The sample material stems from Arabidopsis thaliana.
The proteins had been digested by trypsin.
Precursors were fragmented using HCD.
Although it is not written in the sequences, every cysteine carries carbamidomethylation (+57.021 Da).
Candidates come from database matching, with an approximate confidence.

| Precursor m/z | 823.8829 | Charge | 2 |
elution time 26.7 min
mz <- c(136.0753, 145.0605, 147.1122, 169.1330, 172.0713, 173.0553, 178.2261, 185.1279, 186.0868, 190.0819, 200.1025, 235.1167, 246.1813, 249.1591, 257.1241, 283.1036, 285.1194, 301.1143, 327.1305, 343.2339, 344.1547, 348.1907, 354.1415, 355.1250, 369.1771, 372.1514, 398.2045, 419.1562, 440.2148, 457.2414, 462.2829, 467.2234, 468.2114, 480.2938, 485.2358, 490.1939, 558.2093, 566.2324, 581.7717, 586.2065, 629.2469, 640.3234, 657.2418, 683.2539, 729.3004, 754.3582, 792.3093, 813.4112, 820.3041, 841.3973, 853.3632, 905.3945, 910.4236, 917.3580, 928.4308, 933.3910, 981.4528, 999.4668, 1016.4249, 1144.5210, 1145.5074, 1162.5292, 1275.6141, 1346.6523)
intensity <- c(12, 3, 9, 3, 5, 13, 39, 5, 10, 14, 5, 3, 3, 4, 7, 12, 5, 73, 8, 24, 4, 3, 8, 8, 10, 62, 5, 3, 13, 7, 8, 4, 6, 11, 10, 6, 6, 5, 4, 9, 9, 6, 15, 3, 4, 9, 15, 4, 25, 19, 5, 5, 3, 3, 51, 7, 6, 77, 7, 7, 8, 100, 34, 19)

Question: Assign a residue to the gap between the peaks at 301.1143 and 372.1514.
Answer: A difference of 71.0371 is observed; it matches alanine (A), residue mass 71.0371.

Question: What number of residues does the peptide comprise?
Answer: The peptide is 15 residues long.

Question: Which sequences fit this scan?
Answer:
* DGQALYASSNCHPVK (99%)

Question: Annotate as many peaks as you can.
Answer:
- immonium Y, 136.0753
- a2, 145.0605
- y1, 147.1122
- b2, 173.0553
- int AL, 185.1279
- int GQ, 186.0868
- int QA, 200.1025
- int HP, 235.1167
- y2, 246.1813
- int GQA, 257.1241
- b3-H2O, 283.1036
- b3, 301.1143
- y3, 343.2339
- a4, 344.1547
- int ALY, 348.1907
- b4-H2O, 354.1415
- b4-NH3, 355.1250
- b4, 372.1514
- a5, 457.2414
- y4-H2O, 462.2829
- b5-H2O, 467.2234
- b5-NH3, 468.2114
- y4, 480.2938
- b5, 485.2358
- y10++, 581.7717
- y5, 640.3234
- y7, 841.3973
- y8-H2O, 910.4236
- y8, 928.4308
- y9-H2O, 981.4528
- y9, 999.4668
- y10-H2O, 1144.5210
- y10-NH3, 1145.5074
- y10, 1162.5292
- y11, 1275.6141
- y12, 1346.6523

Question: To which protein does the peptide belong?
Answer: Uncharacterized protein (AXX17_At5g05610, A0A178UFW7), residues 21 to 35 (shared; other genes: 2).